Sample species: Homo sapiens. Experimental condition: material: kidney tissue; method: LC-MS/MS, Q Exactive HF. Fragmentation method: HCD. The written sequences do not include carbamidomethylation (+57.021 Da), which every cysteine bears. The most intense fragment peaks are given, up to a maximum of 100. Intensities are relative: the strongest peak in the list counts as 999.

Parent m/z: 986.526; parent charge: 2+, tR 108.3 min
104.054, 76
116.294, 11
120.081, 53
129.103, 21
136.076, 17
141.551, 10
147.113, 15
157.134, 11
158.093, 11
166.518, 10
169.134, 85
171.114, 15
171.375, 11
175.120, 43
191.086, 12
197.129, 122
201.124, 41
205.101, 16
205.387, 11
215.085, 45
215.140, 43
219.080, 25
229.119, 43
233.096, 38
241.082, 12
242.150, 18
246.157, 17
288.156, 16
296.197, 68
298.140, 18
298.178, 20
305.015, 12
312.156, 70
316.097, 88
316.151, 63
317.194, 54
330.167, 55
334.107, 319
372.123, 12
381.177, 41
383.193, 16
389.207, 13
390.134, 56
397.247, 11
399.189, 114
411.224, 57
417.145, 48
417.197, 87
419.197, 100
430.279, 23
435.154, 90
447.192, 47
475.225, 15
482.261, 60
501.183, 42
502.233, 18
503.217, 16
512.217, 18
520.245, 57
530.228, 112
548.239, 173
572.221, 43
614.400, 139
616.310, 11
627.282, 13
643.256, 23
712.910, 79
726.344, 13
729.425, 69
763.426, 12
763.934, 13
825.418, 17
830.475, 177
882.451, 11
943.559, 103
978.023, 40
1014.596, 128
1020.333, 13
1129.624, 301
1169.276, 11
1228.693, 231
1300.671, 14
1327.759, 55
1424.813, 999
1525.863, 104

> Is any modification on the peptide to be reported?
No, there is none to report.

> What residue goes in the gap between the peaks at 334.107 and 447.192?
The match is leucine or isoleucine (L/I): gap 113.085, residue mass 113.084.

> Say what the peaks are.
175.120 [y1], 246.157 [y2], 317.194 [y3], 430.279 [y4], 614.400 [y6], 729.425 [y7], 830.475 [y8], 943.559 [y9], 1014.596 [y10], 1129.624 [y11], 1228.693 [y12], 1327.759 [y13], 1424.813 [y14], 712.910 [y14(2+)], 1525.863 [y15], 219.080 [b2], 334.107 [b3], 447.192 [b4], 548.239 [b5], 158.093 [y1-17], 316.097 [b3-18], 530.228 [b5-18], 627.282 [b6-18], 726.344 [b7-18], 825.418 [b8-18], 191.086 [a2], 419.197 [a4], 520.245 [a5], 169.134 [int. PV-28], 197.129 [int. PV], 201.124 [int. DL-28], 215.140 [int. LT], 229.119 [int. DL], 296.197 [int. PVV], 298.140 [int. SDL-18], 298.178 [int. TPV], 312.156 [int. DLT-18], 316.151 [int. SDL], 330.167 [int. DLT], 397.247 [int. TPVV], 411.224 [int. PVVD], 417.197 [int. SDLT], 482.261 [int. PVVDA], 104.054 [immonium M]

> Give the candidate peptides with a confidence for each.
MSDLTPVVDAITDALLAAR
ID confidence: 0.99

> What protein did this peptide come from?
11-beta-hydroxysteroid dehydrogenase type 2 (HSD11B2, P80365), residues 315 to 333.

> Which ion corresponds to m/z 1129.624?
The ion observed at m/z 1129.624 is y11. It represents the last 11 residues (DAITDALLAAR), charge 1+.

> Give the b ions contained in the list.
b2, b3, b4 and b5.

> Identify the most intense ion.
m/z 1424.813 is due to y14, that is, the last 14 residues (PVVDAITDALLAAR), charge 1+.